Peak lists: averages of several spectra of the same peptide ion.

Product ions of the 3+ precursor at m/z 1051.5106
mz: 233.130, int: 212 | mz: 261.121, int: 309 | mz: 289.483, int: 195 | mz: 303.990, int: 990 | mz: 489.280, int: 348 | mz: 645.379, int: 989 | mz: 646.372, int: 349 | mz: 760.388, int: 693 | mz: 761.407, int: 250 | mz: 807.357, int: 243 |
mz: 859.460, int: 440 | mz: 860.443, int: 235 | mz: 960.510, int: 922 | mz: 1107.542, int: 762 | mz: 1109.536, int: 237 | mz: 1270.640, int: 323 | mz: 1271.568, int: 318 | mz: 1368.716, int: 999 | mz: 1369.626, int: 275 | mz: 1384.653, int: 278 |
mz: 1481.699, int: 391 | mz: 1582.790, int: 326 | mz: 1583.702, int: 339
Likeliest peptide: GTKNDYQTYAELSVTNPYFTVDGVSLGGR (90%)
Mods: none
Formula: C139H210N36O48
Monoisotopic mass: 3151.5098 Da
Cleavages seen: 12 of 28
From protein: Outer membrane protein assembly factor BamA (bamA, P0A940)
Protein positions: 460-488
Stretches of unproven order: G1-Q7, T8-E11, S13-V14, N16-P17, G23-V24, S25-R29
Peak assignments: 645.379 = y7, 960.510 = y10, 1107.542 = y11, 760.388 = y8, 859.460 = y9, 1481.699 = y14, 646.372 = y7 M+1, 489.280 = y5, 1582.790 = y15, 1270.640 = y12, 1271.568 = b11, 261.121 = PY internal, 1384.653 = b12, 807.357 = b7, 233.130 = PY-CO internal

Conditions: Taxon: Escherichia coli. Fragmentation used: HCD.